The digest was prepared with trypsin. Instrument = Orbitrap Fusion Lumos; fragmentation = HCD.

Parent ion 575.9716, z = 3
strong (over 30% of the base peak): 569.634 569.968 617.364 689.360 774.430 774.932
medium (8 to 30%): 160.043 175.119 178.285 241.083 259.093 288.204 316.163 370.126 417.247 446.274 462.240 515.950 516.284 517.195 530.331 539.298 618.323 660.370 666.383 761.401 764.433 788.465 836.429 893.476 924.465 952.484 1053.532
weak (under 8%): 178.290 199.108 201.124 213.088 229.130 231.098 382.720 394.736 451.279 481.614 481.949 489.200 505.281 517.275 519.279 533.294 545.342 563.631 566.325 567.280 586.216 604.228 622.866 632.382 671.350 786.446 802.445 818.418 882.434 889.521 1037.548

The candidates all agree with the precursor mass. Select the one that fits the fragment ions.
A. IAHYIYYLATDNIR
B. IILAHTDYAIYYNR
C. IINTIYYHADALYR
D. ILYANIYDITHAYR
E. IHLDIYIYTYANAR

Answer: A (IAHYIYYLATDNIR). Matched b and y ions stand at 10 for A, 3 for B, 1 for C, 1 for D and 2 for E.

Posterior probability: 99%
Assigned peaks: 175.119: y1, 288.204: y2, 517.275: y4, 519.279: b8²⁺, 569.968: prec-H2O³⁺, 618.323: y5, 671.350: y6-H2O, 689.360: y6, 761.401: b6, 802.445: y7, 924.465: b7, 1037.548: b8